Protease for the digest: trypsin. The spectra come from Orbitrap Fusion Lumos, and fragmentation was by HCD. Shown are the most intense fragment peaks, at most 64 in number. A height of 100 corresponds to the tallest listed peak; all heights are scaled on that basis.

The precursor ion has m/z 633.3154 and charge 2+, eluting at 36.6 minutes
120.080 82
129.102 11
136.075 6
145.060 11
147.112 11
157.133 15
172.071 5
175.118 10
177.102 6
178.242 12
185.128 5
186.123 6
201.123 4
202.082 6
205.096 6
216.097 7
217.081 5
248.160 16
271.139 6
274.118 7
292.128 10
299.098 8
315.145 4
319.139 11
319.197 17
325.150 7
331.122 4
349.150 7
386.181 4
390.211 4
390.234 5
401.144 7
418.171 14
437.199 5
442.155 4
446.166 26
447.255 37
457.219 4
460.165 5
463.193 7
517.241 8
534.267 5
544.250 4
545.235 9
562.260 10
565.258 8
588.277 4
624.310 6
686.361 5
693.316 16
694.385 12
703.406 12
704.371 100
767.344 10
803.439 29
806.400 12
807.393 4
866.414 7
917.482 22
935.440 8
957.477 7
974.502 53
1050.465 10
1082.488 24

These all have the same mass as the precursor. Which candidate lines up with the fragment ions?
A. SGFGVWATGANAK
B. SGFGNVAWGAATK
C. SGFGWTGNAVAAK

Option B, SGFGNVAWGAATK. b and y ion matches: 6 for A, 14 for B and 6 for C.

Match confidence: 99%
Interpreted peaks:
147.11	y1
248.16	y2
319.20	y3
390.23	y4
447.26	y5
704.37	y7
803.44	y8
917.48	y9
974.50	y10
145.06	b2
292.13	b3
349.15	b4
463.19	b5
562.26	b6
129.10	y1-H2O
686.36	y7-H2O
957.48	y10-NH3
274.12	b3-H2O
446.17	b5-NH3
544.25	b6-H2O
545.24	b6-NH3
534.27	a6
624.31	prec-H2O++
172.07	int(GN)
177.10	int(GF-CO)
205.10	int(GF)
271.14	int(GNV)
315.15	int(AWG)
319.14	int(FGN)
386.18	int(AWGA)
120.08	F immonium